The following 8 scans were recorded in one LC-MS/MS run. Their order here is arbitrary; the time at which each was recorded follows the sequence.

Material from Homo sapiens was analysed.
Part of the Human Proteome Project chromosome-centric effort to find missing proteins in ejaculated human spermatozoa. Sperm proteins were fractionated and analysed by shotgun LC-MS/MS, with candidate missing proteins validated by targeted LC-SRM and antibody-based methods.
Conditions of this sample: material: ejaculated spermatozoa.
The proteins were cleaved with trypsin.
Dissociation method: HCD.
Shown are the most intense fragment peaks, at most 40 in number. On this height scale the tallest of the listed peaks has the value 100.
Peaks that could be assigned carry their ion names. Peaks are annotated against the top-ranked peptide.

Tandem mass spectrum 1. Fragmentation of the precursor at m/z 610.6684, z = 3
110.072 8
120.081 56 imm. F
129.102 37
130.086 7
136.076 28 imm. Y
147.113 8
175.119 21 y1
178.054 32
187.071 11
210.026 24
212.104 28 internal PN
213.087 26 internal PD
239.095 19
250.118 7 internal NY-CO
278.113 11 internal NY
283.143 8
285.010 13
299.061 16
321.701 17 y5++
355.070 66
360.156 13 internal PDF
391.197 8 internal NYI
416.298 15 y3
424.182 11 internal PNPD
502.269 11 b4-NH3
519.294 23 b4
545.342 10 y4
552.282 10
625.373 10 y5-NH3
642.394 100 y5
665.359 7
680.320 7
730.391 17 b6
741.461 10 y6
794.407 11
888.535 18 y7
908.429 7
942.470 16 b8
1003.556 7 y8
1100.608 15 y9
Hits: {"KNYIPNPDFVPEKIR": 0.99}
Recorded at 33.7 min

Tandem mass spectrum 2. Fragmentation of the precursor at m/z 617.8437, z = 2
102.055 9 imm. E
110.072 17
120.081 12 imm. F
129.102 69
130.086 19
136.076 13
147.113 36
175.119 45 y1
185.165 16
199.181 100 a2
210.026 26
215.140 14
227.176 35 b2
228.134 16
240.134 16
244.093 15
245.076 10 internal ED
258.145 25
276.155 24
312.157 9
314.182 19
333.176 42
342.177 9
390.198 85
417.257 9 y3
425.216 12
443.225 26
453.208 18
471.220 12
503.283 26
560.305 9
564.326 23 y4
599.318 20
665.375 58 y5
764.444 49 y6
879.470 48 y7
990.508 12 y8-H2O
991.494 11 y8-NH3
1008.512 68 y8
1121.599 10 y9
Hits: {"LLEDVTFNKR": 0.99}
Recorded at 28.4 min

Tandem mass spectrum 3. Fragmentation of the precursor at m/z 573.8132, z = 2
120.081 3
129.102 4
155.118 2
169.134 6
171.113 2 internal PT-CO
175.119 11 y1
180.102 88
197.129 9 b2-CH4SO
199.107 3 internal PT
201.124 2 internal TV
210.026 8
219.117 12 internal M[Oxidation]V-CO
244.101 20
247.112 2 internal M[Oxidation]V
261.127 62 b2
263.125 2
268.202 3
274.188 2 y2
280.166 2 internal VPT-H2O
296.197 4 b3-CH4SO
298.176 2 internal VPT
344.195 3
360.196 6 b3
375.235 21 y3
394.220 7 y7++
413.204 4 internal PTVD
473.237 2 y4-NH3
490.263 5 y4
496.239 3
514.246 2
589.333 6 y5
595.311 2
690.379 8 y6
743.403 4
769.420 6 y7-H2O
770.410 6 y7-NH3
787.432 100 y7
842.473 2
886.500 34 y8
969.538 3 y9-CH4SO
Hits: {"IM[Oxidation]VPTVDTVR": 0.99}
Recorded at 32.3 min

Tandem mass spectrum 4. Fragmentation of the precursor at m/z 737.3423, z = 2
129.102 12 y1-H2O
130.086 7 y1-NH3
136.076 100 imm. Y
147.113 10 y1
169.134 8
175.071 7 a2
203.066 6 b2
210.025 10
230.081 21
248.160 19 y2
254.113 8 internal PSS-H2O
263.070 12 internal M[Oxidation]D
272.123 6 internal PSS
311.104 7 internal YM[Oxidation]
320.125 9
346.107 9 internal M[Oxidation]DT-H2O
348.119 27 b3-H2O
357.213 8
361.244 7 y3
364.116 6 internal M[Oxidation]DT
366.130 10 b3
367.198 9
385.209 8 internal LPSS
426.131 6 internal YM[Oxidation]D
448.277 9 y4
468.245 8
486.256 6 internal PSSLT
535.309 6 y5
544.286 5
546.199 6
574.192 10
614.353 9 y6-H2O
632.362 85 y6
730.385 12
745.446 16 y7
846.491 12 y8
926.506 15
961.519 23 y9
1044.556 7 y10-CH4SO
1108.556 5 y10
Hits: {"DSYM[Oxidation]DTLPSSLTK": 0.99}
Recorded at 33.8 min

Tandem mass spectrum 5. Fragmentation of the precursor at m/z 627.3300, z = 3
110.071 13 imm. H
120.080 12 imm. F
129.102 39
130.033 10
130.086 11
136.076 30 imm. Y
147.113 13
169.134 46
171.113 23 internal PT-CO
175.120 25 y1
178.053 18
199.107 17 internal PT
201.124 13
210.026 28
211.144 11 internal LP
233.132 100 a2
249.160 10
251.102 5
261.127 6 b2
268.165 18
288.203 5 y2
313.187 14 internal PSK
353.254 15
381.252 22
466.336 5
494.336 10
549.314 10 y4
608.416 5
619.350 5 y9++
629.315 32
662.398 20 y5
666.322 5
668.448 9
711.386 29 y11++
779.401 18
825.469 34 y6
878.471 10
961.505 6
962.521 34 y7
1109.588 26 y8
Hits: {"M[Oxidation]LPTPSKFHYIFNLR": 0.90}
Recorded at 41.1 min

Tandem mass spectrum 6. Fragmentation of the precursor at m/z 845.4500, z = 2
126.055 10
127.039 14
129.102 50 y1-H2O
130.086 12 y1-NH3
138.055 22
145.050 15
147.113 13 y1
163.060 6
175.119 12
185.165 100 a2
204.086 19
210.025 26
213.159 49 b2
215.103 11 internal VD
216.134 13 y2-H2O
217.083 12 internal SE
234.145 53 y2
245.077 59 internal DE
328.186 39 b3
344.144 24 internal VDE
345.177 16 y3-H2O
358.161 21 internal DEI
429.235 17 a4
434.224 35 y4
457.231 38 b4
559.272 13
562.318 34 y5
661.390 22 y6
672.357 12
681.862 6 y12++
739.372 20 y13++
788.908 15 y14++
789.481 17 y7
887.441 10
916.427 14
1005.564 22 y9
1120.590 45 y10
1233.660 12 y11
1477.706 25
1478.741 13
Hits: {"IVDEIDSEKVKAESK": 0.99}
Recorded at 20.0 min

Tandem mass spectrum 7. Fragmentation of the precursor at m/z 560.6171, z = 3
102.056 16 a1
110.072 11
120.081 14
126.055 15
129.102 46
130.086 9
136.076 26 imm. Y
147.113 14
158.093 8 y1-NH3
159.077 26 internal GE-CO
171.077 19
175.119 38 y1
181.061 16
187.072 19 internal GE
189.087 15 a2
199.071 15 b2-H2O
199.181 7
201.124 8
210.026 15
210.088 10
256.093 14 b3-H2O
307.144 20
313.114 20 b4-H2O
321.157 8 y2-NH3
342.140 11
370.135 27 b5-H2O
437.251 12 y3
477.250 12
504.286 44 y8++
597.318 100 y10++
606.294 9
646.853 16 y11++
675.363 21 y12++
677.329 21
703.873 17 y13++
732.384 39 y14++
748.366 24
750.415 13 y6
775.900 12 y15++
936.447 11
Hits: {"ESGGGVGETREAIVYR": 0.99}
Recorded at 22.9 min

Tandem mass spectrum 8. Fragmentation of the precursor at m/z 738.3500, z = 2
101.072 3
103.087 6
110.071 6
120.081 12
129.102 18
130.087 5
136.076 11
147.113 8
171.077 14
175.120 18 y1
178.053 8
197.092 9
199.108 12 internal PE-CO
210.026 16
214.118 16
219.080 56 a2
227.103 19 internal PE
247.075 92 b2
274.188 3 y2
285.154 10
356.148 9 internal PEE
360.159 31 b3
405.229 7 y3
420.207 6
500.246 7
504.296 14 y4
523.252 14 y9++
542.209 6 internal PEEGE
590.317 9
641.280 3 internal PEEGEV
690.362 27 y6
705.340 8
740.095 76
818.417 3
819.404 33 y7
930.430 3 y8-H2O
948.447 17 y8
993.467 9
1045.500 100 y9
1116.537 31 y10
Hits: {"DMIAPEEGEVMVR": 0.99}
Recorded at 37.7 min